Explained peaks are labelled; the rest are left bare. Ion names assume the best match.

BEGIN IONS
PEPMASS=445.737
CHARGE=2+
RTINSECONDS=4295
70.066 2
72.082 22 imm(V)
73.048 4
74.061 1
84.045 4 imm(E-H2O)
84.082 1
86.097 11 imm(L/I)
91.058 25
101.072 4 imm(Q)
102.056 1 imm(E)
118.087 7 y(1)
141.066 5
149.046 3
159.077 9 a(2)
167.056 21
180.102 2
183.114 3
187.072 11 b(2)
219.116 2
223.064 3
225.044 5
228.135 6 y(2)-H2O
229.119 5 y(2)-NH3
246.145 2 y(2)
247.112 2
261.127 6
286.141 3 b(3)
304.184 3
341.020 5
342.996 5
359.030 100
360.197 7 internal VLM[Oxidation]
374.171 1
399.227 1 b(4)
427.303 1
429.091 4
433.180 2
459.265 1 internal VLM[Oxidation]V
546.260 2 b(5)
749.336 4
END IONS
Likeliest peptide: GEVLM[Oxidation]VQV
Reliability: almost certain, 99%
Matched intensity: 32% | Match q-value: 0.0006 | Source protein: TAR DNA-binding protein 43 (TARDBP, Q13148) | Taxon: Homo sapiens

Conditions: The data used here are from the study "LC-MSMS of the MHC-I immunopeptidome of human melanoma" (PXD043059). The sample was sourced from Homo sapiens. Sample details: extract: MHC class I immunoprecipitated peptides. The peptides were measured without protease digestion. Spectrometer: orbitrap.